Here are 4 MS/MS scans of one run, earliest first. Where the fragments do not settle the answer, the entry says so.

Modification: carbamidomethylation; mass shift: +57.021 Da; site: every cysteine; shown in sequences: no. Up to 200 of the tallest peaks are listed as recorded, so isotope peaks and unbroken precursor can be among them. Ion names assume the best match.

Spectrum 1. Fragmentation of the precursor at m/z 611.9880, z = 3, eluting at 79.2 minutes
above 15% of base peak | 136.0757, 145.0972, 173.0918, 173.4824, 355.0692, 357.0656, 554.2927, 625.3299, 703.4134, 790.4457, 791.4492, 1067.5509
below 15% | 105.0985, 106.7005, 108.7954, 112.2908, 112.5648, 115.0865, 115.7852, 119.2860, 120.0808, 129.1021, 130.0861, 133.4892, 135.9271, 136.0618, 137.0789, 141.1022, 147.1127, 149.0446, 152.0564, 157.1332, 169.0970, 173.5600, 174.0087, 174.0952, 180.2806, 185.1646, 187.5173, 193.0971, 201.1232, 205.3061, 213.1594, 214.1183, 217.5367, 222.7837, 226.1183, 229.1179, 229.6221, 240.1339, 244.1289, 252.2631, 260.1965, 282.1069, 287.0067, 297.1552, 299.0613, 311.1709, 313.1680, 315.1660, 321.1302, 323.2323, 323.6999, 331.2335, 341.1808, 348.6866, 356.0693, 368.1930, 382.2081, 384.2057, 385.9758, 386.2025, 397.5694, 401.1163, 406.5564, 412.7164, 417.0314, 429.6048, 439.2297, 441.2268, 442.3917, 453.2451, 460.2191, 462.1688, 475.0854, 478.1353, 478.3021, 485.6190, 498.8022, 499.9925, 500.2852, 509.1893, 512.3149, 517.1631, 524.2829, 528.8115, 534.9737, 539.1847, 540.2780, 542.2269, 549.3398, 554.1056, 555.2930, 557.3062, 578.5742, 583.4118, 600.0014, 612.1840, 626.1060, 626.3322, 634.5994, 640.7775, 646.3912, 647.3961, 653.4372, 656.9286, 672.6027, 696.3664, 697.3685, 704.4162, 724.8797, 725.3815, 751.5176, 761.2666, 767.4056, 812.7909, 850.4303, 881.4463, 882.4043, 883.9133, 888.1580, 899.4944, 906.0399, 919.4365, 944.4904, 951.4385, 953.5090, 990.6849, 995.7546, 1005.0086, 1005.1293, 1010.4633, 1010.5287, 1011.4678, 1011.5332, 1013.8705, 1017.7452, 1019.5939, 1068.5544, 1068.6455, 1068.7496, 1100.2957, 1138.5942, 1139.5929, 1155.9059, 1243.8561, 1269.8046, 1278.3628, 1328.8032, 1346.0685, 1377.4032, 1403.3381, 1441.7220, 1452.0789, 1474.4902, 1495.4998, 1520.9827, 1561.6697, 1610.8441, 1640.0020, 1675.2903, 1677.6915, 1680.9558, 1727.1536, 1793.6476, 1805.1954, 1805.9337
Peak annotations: 120.0808 [Imm-F], 129.1021 [y1-H2O], 130.0861 [y1-NH3], 136.0757 [Imm-Y], 137.0789 [Imm-Y M+1], 141.1022 [internal AP-CO], 145.0972 [a2], 147.1127 [y1], 169.0970 [internal AP], 173.0918 [b2], 214.1183 [internal AAA], 226.1183 [b3-H2O], 240.1339 [internal AAP], 244.1289 [b3], 260.1965 [y2], 297.1552 [b4-H2O], 311.1709 [internal AAAP], 315.1660 [b4], 323.6999 [y6 2+], 331.2335 [y3], 368.1930 [b5-H2O], 382.2081 [internal PAAAA], 386.2025 [b5], 439.2297 [internal PAAAAG], 478.3021 [y4], 500.2852 [internal PAFAI], 549.3398 [y5], 554.2927 [b7], 555.2930 [b7 M+1], 625.3299 [b8], 626.3322 [b8 M+1], 646.3912 [y6], 647.3961 [y6 M+1], 696.3664 [b9], 703.4134 [y7], 704.4162 [y7 M+1], 724.8797 [y16 2+], 725.3815 [y16 2+ M+1], 767.4056 [b10], 790.4457 [y8], 791.4492 [y8 M+1], 881.4463 [b12], 953.5090 [y9], 1010.5287 [y10], 1011.5332 [y10 M+1], 1067.5509 [y11], 1068.5544 [y11 M+1], 1138.5942 [y12], 1139.5929 [y12 M+1]
Peptide: TAAAAPAAAAGGYSGPAFAIK
Chance of being right: 99%
Close rivals: -
Chemical formula: C83H128N22O25
Bond coverage: 18 of 20
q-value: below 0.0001

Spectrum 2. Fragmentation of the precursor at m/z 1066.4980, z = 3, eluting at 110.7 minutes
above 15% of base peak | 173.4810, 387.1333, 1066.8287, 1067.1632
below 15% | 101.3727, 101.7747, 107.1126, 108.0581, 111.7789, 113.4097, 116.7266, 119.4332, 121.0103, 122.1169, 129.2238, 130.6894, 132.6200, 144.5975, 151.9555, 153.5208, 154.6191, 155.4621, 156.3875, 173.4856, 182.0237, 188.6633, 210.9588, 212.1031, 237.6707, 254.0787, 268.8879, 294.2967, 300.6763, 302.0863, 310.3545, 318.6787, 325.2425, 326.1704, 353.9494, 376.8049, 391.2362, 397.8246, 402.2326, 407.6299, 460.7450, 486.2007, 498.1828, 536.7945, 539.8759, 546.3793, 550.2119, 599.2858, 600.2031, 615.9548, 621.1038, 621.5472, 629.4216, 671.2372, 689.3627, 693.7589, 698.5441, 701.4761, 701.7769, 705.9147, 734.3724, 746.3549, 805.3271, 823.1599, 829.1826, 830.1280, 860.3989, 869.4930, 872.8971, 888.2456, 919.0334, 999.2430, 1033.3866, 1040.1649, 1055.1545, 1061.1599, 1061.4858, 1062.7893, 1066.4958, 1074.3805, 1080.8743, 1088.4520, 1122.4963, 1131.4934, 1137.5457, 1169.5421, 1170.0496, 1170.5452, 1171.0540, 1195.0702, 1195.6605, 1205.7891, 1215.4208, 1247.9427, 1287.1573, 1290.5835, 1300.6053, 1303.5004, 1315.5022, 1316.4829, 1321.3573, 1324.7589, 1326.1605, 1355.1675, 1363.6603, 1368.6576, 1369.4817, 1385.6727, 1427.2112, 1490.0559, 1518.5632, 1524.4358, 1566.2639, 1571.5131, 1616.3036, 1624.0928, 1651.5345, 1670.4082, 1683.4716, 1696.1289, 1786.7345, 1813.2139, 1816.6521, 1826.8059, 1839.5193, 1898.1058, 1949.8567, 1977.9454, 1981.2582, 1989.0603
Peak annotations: 387.1333 [b3], 391.2362 [y3], 486.2007 [b4], 599.2858 [b5], 746.3549 [b6], 860.3989 [b7], 1066.4958 [precursor 3+], 1137.5457 [y21-CH4SO 2+], 1169.5421 [y21 2+], 1170.0496 [y21 2+ M+1], 1170.5452 [y21 2+ M+2], 1171.0540 [y21 2+ M+3], 1363.6603 [y12]
Peptide: CPEVLFNPNM(ox)IGM(ox)EAVGIHDTTFNSIMK
Chance of being right: 85%
Close rivals: -
Chemical formula: C138H217N35O44S4
Bond coverage: 7 of 27
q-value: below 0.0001

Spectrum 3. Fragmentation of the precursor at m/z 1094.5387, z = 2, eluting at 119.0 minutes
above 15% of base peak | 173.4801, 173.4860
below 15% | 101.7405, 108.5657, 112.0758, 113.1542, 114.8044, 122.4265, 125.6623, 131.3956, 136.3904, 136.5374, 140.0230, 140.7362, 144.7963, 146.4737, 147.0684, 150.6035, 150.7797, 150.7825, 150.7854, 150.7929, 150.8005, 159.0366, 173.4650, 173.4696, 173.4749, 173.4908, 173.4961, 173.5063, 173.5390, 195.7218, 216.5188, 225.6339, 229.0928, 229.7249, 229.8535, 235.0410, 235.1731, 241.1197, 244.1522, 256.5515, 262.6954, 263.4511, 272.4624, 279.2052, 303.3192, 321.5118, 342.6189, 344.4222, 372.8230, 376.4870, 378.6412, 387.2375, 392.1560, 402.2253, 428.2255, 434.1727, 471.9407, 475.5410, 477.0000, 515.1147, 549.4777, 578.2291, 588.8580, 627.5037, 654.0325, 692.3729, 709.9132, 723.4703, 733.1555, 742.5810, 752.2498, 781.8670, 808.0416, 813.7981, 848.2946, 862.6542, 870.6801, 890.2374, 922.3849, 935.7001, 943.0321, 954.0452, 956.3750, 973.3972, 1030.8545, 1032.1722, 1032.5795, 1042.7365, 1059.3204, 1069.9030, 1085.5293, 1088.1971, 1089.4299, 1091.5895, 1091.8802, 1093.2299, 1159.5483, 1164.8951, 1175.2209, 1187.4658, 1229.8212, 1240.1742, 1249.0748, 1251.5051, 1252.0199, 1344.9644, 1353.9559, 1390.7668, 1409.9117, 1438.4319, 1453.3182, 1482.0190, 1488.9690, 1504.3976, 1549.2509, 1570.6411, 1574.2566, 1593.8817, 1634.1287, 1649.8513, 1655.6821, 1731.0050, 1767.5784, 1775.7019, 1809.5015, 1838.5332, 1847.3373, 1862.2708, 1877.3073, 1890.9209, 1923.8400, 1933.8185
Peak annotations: 229.0928 [b2], 392.1560 [b3], 692.3729 [y5], 956.3750 [b9], 1032.5795 [y8], 1085.5293 [precursor-H2O 2+], 1390.7668 [y12]
Peptide: NNYYGGESASLNLIQLFER
Chance of being right: 90%
Close rivals: -
Chemical formula: C97H146N26O32
Bond coverage: 6 of 18
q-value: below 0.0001

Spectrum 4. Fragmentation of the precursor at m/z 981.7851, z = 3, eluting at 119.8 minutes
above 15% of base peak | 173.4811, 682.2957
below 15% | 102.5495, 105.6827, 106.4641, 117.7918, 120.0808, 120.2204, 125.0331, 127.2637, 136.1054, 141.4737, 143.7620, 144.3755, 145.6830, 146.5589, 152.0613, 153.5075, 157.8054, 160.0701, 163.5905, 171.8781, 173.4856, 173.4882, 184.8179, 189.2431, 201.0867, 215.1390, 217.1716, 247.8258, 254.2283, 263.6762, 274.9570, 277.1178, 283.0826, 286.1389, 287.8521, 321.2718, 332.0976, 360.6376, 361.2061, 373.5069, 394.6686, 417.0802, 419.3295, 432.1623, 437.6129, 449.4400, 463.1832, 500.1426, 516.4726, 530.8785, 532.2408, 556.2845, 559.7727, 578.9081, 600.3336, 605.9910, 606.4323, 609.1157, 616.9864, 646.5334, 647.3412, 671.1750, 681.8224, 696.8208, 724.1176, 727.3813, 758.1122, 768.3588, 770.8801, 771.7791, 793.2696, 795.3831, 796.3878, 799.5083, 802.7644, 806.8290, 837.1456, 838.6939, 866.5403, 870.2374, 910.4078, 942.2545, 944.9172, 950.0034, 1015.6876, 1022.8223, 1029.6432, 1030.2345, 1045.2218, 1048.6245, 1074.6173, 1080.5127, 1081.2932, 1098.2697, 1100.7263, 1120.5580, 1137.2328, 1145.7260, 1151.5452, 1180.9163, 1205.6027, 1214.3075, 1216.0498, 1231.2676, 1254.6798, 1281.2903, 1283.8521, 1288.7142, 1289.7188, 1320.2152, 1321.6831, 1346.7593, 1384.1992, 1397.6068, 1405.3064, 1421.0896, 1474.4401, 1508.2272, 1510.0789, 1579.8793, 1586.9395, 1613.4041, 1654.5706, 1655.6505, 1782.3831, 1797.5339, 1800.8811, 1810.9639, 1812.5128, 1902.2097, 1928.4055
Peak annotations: 215.1390 [b2], 532.2408 [y9-NH3 2+], 682.2957 [y5], 795.3831 [y6], 796.3878 [y6 M+1], 910.4078 [y7], 1080.5127 [y9], 1151.5452 [y10]
Peptide: TIECPADTYILDAAEEAGLDLPYSCR
Chance of being right: 60%
Close rivals: -

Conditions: The sample material stems from Chlamydomonas reinhardtii. Sample details: material: soluble secretome of mating gametes; extract: SDS-PAGE gel slice, tryptic digest. Peptides were produced with trypsin as the protease. These are HCD spectra acquired on Orbitrap Fusion.